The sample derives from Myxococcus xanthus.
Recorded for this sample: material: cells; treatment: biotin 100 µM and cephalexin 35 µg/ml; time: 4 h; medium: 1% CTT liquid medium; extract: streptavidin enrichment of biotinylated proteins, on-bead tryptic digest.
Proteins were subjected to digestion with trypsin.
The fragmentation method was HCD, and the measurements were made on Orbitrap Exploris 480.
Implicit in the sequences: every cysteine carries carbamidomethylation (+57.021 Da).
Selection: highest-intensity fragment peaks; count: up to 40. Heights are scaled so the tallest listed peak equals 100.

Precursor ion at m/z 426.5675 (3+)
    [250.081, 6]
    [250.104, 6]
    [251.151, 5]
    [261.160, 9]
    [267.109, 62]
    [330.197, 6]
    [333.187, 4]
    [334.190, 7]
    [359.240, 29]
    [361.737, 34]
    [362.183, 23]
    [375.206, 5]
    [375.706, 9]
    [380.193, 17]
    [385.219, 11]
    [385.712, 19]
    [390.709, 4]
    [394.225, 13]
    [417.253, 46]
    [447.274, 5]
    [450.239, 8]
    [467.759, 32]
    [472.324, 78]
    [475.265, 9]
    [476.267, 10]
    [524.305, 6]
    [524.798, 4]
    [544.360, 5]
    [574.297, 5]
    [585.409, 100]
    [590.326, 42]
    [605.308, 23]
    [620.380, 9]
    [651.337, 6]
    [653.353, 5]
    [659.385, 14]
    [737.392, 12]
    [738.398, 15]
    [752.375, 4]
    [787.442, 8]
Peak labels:
y5^2	330.197
y6-18^2	385.219
y6-17^2	385.712
y6^2	394.225
y7^2	467.759
y8^2	524.305
y4	544.360
y5	659.385
y6	787.442
What it could be:
#1 ETLFQDQLKR - 0.99
Modified residues: none | Molecular formula: C56H92N16O18 | Calculated mass: 1276.6776 Da | Precursor error: +2.4 ppm | Species: Myxococcus xanthus | Precursor neutral mass: 1276.681 Da | Order not shown by the fragments: E1-T2, Q7-R10
Looks chimeric with: EHILLAR [z=2] - b2 267.109, y3 359.240, b3 380.193, y4 472.324, y5 585.409